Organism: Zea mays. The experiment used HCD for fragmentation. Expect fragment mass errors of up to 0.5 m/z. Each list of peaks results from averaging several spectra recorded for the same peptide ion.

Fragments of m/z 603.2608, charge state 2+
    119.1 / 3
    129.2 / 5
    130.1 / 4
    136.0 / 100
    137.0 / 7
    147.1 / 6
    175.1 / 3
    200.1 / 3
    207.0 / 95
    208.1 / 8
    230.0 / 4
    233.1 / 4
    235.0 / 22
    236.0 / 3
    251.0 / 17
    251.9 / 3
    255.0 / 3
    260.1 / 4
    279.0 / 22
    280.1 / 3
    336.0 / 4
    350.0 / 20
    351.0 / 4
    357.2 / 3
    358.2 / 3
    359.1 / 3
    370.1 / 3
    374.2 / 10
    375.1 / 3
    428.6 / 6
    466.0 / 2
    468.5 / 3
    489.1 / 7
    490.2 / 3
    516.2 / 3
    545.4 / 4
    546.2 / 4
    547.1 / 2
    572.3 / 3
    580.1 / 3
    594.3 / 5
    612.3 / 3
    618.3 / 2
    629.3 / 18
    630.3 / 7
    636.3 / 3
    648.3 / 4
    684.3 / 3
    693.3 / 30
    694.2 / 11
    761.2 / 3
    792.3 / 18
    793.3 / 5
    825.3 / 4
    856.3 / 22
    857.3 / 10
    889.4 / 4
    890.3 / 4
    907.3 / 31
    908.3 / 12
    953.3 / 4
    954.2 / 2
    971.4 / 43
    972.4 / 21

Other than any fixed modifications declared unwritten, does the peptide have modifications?
Yes, specifically oxidation on M6.

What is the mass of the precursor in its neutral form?
The neutral mass is 1204.507 Da, from (m/z − 1.00728) × 2.

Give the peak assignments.
147.1	y1
260.1	y2
374.2	y3
489.1	y4
636.3	y5
693.3	y6
856.3	y7
428.6	y7^2
971.4	y8
235.0	b2
350.0	b3
357.2	y3-NH3
618.3	y5-H2O
953.3	y8-H2O
207.0	a2
136.0	Y immonium
351.0	b3 iso1
375.1	y3 iso1
490.2	y4 iso1
694.2	y6 iso1
857.3	y7 iso1
972.4	y8 iso1

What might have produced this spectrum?
  AYDYGM[Oxidation]DNLK [99%]

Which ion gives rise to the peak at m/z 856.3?
The ion observed at m/z 856.3 is y7. It represents the last 7 residues (YGMDNLK), charge 1+.